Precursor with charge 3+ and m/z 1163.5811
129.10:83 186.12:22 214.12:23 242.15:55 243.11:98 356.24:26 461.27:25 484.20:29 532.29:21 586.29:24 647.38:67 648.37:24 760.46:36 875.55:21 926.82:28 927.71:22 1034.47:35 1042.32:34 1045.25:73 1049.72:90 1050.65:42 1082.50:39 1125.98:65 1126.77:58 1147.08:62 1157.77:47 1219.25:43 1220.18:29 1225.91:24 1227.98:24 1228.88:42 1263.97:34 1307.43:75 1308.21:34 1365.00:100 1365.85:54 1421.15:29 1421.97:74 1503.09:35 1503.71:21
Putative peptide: LEIKYIDSADLEPITSQ(+0.98)EEPVRYHEAWQK
Assignment confidence: speculative
Alternative assignments: LEIKYIDSADLEPITSQEEPVRYHEAWQK selected as M+1 (speculative)
Observed mass: 3487.721 Da
Peak assignments, assuming the first: 129.10 [y1-H2O], 243.11 [b2], 356.24 [b3], 461.27 [y3], 484.20 [b4], 532.29 [y4], 647.38 [b5], 648.37 [b5+i], 760.46 [b6], 875.55 [b7], 1045.25 [y26^3], 1049.72 [y17^2], 1125.98 [y28^3], 1157.77 [p-H2O^3], 1228.88 [y20^2], 1263.97 [y21^2], 1307.43 [y22^2], 1365.00 [y23^2], 1421.97 [y24^2], 1503.09 [y25^2]

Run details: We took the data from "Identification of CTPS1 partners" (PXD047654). The material is from Homo sapiens. The sample: strain: HEK293T; material: cells; extract: GFP-Trap immunoprecipitate, on-bead tryptic digest. Digestion was done with trypsin. Mass spectrometer Orbitrap Fusion, fragmentation HCD. Fragment m/z values are accurate only to about 0.5.